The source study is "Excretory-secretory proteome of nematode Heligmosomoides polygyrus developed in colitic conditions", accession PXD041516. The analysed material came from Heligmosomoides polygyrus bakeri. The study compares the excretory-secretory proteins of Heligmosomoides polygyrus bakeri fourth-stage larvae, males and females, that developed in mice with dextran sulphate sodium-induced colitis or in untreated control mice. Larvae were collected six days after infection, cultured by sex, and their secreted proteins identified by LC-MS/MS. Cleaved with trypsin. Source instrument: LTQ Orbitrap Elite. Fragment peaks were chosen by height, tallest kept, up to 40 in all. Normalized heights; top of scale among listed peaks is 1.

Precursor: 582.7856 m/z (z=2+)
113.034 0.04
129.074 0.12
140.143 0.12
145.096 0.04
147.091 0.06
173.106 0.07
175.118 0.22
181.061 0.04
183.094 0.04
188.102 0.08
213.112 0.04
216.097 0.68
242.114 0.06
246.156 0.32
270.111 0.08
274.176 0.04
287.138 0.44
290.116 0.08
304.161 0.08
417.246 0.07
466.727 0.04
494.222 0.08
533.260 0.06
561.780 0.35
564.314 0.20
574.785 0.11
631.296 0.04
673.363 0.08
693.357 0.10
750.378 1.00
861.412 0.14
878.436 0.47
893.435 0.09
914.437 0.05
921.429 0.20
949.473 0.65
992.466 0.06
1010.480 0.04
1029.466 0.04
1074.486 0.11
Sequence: TNAQGEFELR
Match confidence: almost certain, 99%
PTMs: none
Formula: C49H77N15O18
Intensity explained: 63%
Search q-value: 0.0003
Protein match: Transthyretin-like family protein (HPBE_LOCUS4367, A0A183FDM9)
Protein's organism: Heligmosomoides polygyrus
Neutral mass: 1163.557 Da
Residues whose order the peaks leave open: T1-N2, E8-L9
What each peak is: y(1) +R = 175.118; y(3) +EL = 417.246; y(4) +F = 564.314; y(5) +E = 693.357; y(6) +G = 750.378; y(7) +Q = 878.436; y(8) +A = 949.473; b(2) +TN = 216.097; b(3) +A = 287.138; y(7)-NH3 = 861.412; y(8)-NH3^2+ = 466.727; b(3)-NH3 = 270.111; a(2) = 188.102